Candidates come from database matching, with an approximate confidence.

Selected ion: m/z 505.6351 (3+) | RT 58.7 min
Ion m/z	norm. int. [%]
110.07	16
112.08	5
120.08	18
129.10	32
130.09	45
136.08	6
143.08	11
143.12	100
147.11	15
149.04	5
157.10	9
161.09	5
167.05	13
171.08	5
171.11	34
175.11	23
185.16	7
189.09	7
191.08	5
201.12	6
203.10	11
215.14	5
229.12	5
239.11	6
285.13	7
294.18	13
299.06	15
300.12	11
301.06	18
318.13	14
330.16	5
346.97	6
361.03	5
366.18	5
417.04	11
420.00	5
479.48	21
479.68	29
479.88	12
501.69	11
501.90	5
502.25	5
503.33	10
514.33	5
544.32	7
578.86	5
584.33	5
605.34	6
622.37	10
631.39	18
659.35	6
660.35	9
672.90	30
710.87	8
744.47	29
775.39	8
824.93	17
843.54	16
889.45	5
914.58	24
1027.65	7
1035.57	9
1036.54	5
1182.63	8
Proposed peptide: AVTSEIAVLQSRLK
Probability correct: 0.99
Not ruled out: none
PTMs: none
Molecular formula: C66H119N19O21
Calculated monoisotopic mass: 1513.8828 Da
Matched intensity: 52%
Bonds covered: 10 of 13
Source protein: Dolichyl-diphosphooligosaccharide--protein glycosyltransferase subunit 1 (Rpn1, Q91YQ5)
Organism: Mus musculus
Precursor neutral mass: 1513.883 Da
What each peak is:
- y1-H2O, 129.10
- y1-NH3, 130.09
- a2, 143.12
- y1, 147.11
- int TS-CO, 161.09
- int TS-H2O, 171.08
- b2, 171.11
- int TS, 189.09
- int VT, 201.12
- int TSE-H2O, 300.12
- int TSE, 318.13
- int SEI, 330.16
- y4, 503.33
- y9++, 514.33
- y10++, 578.86
- y11++, 622.37
- y5, 631.39
- y12++, 672.90
- y6, 744.47
- y7, 843.54
- y8, 914.58
- y9, 1027.65

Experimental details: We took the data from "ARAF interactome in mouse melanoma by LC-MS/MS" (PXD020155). The sample was taken from Mus musculus. Sample details: strain: NRAS-mutated mouse melanoma cells; material: cultured melanoma cells; medium: HAM F-12 with 10% fetal bovine serum; extract: anti-ARAF immunoprecipitation, on-bead tryptic digest. The peptides result from digestion with trypsin. Fragment spectra were generated by HCD and measured on Q Exactive HF-X.